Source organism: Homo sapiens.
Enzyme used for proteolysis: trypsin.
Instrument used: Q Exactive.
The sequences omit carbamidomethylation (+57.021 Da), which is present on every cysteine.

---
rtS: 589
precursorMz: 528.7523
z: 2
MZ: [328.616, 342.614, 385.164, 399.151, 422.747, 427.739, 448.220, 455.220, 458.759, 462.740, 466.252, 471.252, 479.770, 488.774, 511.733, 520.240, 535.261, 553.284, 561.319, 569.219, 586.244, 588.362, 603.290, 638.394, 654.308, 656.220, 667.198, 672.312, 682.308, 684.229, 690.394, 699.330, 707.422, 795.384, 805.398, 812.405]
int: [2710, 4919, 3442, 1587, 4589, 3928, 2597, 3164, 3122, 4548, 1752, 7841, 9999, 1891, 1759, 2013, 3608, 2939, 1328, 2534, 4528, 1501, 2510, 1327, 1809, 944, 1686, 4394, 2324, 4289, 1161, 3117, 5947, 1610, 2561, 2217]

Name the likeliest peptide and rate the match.
NHS(ph)QHILK
Reliability: very high, 99%
Alternative assignments: nothing close

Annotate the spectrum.
* 638.394 = y(5)
* 805.398 = y(6)
* 684.229 = b(5)
* 342.614 = b(5)^2
* 399.151 = b(6)^2
* 707.422 = y(6)-H3PO4
* 422.747 = y(7)-H3PO4^2
* 586.244 = b(5)-H3PO4
* 667.198 = b(5)-NH3
* 699.330 = b(6)-H3PO4
* 812.405 = b(7)-H3PO4
* 479.770 = parent-H3PO4^2
* 520.240 = parent-NH3^2

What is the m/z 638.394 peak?
The m/z 638.394 peak is y(5), meaning the last 5 residues (QHILK), charge 1+.

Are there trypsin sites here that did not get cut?
Count: 0.